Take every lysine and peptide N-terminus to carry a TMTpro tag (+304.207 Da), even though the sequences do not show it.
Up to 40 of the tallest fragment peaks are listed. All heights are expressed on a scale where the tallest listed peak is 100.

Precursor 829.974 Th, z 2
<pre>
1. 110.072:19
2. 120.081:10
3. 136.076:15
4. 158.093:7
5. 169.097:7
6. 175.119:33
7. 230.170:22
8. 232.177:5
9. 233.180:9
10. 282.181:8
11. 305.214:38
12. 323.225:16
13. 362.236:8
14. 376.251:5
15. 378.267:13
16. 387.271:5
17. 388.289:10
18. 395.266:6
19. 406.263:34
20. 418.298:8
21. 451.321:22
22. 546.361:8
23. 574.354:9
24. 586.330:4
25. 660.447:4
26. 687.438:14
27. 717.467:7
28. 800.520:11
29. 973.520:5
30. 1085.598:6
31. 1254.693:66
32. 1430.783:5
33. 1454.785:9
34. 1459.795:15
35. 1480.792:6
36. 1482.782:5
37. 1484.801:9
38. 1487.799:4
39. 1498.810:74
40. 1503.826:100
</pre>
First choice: TPAILYTYSGLR
Confidence: fairly high, 90%
Mods: only the fixed ones
Formula: C71[13C]7H124N16[15N]2O21
Backbone bonds with an ion: 5 of 11
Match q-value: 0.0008
Source protein: Cleavage and polyadenylation specificity factor subunit 7 (CPSF7, Q8N684)
Species: Homo sapiens
Order not shown by the fragments: P2-A3, Y6-L11
Ion assignments: 305.214: whole tag | 406.263: b1 | 175.119: y1 | 136.076: imm Y | 687.438: b4 | 378.267: a1 | 800.520: b5 | 574.354: b3 | 282.181: int. PAI | 546.361: a3 | 158.093: y1-NH3 | 1085.598: y9 | 395.266: int. PAIL

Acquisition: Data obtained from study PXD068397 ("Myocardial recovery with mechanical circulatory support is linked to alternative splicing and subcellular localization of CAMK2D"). Organism(s): Homo sapiens. The digest was prepared with trypsin. Analysis was carried out on Q Exactive HF-X. Processing: isotope clusters collapsed and converted to charge 1; other peaks left as measured.